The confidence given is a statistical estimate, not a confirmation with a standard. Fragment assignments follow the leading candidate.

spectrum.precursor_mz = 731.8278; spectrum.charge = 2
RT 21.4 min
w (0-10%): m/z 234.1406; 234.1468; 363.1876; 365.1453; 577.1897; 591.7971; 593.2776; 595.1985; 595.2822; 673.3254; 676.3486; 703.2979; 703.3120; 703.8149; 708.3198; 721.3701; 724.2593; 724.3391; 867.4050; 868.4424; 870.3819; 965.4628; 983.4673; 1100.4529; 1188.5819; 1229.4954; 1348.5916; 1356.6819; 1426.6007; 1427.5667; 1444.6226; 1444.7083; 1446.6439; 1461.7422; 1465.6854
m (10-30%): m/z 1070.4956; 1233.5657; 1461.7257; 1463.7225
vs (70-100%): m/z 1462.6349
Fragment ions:
| m/z | ion |
|---|---|
| 234.1468 | y2 |
| 363.1876 | y3 |
| 593.2776 | y5 |
| 721.3701 | y6 |
| 868.4424 | y7 |
| 983.4673 | y8 |
| 1070.4956 | y9 |
| 1233.5657 | y10 |
| 1348.5916 | y11 |
| 703.3120 | y12^2+ |
| 595.1985 | b6 |
| 1100.4529 | b10 |
| 1229.4954 | b11 |
| 965.4628 | y8-18 |
| 577.1897 | b6-18 |
| 724.2593 | b7-18 |
| 1462.6349 | precursor |
| 703.8149 | y12^2+ 13C |
Top candidate: GGDYSDFKTEESK (very strong)
PTMs: none
Chemical formula: C62H91N15O26
Calculated mass: 1461.6260 Da
Error: +10.3 ppm
Share of listed intensity explained: 70%
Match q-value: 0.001
Residues whose order the peaks leave open: T9-E10, S12-K13

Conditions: Organism of origin: Chryseobacterium nematophagum. Recorded for this sample: material: culture supernatant (secreted proteins); time: overnight culture; extract: TCA precipitation. The proteins were cleaved with trypsin. Instrument of acquisition: timsTOF HT.